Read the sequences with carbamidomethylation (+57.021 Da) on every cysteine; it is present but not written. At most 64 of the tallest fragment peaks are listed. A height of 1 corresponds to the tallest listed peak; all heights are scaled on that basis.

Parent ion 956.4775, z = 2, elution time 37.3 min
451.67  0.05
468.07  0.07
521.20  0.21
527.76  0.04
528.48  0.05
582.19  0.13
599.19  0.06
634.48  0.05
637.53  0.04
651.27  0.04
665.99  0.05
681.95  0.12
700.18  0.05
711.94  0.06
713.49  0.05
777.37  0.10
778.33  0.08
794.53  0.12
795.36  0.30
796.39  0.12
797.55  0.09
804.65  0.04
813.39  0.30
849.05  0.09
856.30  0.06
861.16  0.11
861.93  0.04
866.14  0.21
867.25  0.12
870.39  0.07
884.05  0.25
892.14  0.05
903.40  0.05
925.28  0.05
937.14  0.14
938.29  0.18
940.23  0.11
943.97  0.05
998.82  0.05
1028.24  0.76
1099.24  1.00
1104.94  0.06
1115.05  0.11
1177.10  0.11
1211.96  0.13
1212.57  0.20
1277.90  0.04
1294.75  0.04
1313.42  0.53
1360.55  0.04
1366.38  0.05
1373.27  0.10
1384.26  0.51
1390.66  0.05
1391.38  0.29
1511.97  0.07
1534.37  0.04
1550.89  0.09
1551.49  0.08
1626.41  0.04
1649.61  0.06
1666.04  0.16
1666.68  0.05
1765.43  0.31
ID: TAINQATLAACYICDVK - 99%
Modifications: only the fixed ones; Theoretical neutral mass: 1910.9230 Da; Precursor error: +9.1 ppm; Cleavages seen: 11 of 16; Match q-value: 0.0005; Protein: Histidinol dehydrogenase (hisD, A0A2T5IDB5); Taxon: Trichococcus patagoniensis
What each peak is:
y4 521.20
b6-NH3 582.19
b6 599.19
b7-H2O 681.95
b7 700.18
b8-H2O 795.36
b8-H2O M+1 796.39
y14-H2O(2+) 804.65
b8 813.39
a9 856.30
y15-H2O(2+) 861.16
b9-H2O 866.14
y15(2+) 870.39
b9 884.05
b10-H2O 937.14
b10-NH3 938.29
y7-NH3 940.23
y8 1028.24
y9 1099.24
y10 1212.57
y11 1313.42
y12-H2O 1366.38
b13-H2O 1373.27
y12 1384.26
b13 1391.38
b14-NH3 1534.37
b14 1551.49
y14 1626.41
b15-NH3 1649.61
b15 1666.68
b16 1765.43

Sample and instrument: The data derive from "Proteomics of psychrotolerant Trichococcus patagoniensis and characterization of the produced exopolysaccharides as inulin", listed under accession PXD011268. The sample derives from Trichococcus patagoniensis. Recorded for this sample: strain: DSM 18806T; material: cells; treatment: growth at 30 °C; extract: French press lysate, in-gel tryptic digest; fraction: gel slice b. Protein digestion was performed with trypsin. Run on LTQ Orbitrap, fragmented with CID. The fragment scans are low resolution (about ±0.5 m/z).